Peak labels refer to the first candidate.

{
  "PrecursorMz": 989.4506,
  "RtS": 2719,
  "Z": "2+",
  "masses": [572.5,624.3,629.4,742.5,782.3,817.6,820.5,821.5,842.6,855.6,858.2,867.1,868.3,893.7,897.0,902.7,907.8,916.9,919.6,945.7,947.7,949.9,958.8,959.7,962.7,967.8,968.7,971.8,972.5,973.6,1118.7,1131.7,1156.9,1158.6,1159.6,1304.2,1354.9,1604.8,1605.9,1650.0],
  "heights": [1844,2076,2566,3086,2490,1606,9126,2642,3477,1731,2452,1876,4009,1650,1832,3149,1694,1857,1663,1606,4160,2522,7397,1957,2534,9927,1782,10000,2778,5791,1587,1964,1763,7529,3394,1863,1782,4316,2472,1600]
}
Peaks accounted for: 624.3 [b6] | 817.6 [y16++] | 820.5 [y7] | 821.5 [y7 13C] | 868.3 [y17++] | 919.6 [y8] | 1158.6 [b12] | 1159.6 [b12 13C] | 1354.9 [y13] | 1604.8 [b16] | 1605.9 [b16 13C]
Best hit: WGTGAEGYGTGVPFSDQVK, carrying a sodium ion in place of a proton (+21.982 Da) at an undetermined site (confidence 40%) / something unlisted (confidence 60%)
Precursor neutral mass: 1976.887 Da

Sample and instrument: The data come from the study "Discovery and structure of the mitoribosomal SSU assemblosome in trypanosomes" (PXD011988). Source species: Trypanosoma brucei brucei TREU927. Conditions of this sample: strain: TREU927; material: affinity-purified mitoribosomal small subunit assembly intermediate. The proteins underwent trypsin digestion. Recorded on LTQ Orbitrap Elite. The fragment scans are low resolution (about ±0.5 m/z).